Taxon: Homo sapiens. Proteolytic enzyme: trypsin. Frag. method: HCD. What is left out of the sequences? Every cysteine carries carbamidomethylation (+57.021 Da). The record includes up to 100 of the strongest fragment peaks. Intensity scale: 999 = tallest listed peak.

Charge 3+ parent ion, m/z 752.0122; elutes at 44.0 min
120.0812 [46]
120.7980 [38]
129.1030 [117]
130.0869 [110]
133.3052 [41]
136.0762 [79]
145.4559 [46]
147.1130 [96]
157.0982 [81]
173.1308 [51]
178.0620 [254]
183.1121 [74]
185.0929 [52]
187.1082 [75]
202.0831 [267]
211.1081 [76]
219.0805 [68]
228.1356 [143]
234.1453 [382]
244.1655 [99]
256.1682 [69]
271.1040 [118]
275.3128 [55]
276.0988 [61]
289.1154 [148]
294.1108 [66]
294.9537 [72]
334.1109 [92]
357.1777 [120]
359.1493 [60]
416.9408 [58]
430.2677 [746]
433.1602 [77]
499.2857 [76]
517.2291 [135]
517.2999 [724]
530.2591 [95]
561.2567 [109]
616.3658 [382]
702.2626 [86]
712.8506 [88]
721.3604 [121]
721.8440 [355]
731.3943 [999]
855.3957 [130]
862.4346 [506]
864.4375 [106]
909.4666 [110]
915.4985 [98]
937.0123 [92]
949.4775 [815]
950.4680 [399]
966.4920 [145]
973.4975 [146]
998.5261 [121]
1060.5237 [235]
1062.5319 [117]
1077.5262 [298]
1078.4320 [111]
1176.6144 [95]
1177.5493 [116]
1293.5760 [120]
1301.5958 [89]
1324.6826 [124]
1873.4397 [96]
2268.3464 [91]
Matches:
  SNSLDDSTEEVQSMDVSPVSK (99%)
Mods: none | Formula: C90H148N24O41S | Theoretical neutral mass: 2252.9955 Da | Precursor mass error: +8.6 ppm | Intensity explained: 62% | Cleavages seen: 13 of 20 | From protein: MAP7 domain-containing protein 2 (MAP7D2, Q96T17) | Position in protein: 634-654 | Taxon: Homo sapiens | Measured neutral mass: 2253.015 Da | Order not fixed by the main ion series: S1-N2, L4-D5, D6-E10, P18-V19
Explained peaks: 129.1030 [y1-18], 130.0869 [y1-17], 147.1130 [y1], 157.0982 [internal SP-28], 185.0929 [internal SP], 187.1082 [internal VS], 202.0831 [b2], 219.0805 [internal SM], 228.1356 [internal VQ], 234.1453 [y2], 271.1040 [b3-18], 289.1154 [b3], 334.1109 [internal SMD], 357.1777 [internal EVQ], 430.2677 [y4], 433.1602 [internal DSTE], 499.2857 [y5-18], 517.2291 [b5], 517.2999 [y5], 530.2591 [y10-18^2], 616.3658 [y6], 702.2626 [b7-17], 731.3943 [y7], 862.4346 [y8], 949.4775 [y9], 1077.5262 [y10], 1078.4320 [b10], 1176.6144 [y11]